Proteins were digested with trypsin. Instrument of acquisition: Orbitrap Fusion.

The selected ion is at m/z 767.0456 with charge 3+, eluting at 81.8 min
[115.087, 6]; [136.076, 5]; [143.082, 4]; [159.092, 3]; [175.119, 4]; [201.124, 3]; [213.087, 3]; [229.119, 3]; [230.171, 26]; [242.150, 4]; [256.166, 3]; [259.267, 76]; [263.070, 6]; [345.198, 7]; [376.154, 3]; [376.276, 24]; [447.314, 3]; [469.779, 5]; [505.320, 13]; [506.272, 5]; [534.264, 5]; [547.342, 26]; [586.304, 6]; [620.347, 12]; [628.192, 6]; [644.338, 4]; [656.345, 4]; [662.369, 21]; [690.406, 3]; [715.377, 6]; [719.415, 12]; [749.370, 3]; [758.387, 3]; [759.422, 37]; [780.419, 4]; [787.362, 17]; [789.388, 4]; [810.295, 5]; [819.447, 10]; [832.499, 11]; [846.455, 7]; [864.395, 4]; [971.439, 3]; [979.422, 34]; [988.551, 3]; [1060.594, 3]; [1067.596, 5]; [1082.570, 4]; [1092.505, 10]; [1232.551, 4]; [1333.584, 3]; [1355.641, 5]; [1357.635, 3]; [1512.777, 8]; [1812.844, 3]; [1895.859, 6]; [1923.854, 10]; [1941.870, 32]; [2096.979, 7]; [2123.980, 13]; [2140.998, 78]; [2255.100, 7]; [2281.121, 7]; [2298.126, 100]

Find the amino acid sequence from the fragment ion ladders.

Neutral mass 2298.115 Da (precursor m/z 767.0456, 3+).

From a start of water plus a proton (19.018), the y ions read from the C-terminal end:
y1 376.276: +357.258 = K(+229.16)
y2 505.320: +129.044 = E
y3 620.347: +115.027 = D
y4 719.415: +99.068 = V
y5 832.499: +113.084 = L/I
What remains between the final y ion and the whole peptide (MH+)? 1466.62 = an unread stretch

b series, N-terminal end first, starting from the mass of a proton (1.007):
b1 345.198: +344.191 = D with the terminal +229.16
b(n) 586.304: +241.106 = an unread stretch
b(n) 749.370: +163.066 = Y
b(n) 864.395: +115.025 = D
b(n) 979.422: +115.027 = D
b(n) 1092.505: +113.083 = L/I

Between the cleavages of b 1092.505 and y 832.499, by the precursor mass: 375.13 = an unread stretch

From these steps alone: (tmt)-D[241.106]YDDL[375.13]LVDEK(tmt). I and L are not distinguished.

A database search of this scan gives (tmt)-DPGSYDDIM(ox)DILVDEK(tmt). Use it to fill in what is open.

- PGS: calculated 241.106, observed 241.106
- M(ox)DI: calculated 375.146, observed 375.13
The whole peptide comes to 2298.134 Da, against 2298.115 measured.

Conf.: 90%
Peak identities: imm Y (136.08); tag ion (230.17); b1 (345.20); internal DIM(ox) (376.15); y1 (376.28); y2 (505.32); b4 (586.30); y3 (620.35); y4 (719.42); b5 (749.37); y5 (832.50); b6 (864.40); b7 (979.42); b8 (1092.51)